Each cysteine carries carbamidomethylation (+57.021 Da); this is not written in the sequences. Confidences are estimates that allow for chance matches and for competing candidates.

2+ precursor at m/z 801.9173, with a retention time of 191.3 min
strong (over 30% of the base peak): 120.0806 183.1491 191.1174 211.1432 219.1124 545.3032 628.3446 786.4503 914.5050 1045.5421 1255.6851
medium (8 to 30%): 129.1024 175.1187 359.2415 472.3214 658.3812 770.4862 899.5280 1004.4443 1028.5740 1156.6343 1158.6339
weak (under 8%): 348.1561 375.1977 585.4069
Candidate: FAEPIMQQLGLAER
Match confidence: secure, 99%
Chemical formula: C71H115N19O21S
Explained intensity: 81%
Bonds covered: 10 of 13
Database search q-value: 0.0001
From protein: N-acetylmuramic acid 6-phosphate phosphatase (mupP, Q88M11)
Species: Pseudomonas putida
Order not shown by the fragments: F1-A2, G10-L11, A12-E13
Ion assignments: 175.1187 y1+; 375.1977 y3+; 545.3032 y5+; 658.3812 y6+; 786.4503 y7+; 914.5050 y8+; 1045.5421 y9+; 1158.6339 y10+; 1255.6851 y11+; 628.3446 y11++; 219.1124 b2+; 348.1561 b3+; 191.1174 a2+; 183.1491 int(PI-CO); 211.1432 int(PI); 120.0806 imm. F

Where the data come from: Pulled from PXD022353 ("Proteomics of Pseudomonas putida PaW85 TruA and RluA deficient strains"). This sample is of Pseudomonas putida KT2440 origin. Experimental condition: strain: PaW85 (KT2440 isogenic); material: whole cells; genotype: truA deletion; medium: M9 glucose + casamino acids; time: mid-log phase. Proteins were proteolysed with trypsin. MS used: LTQ Orbitrap XL.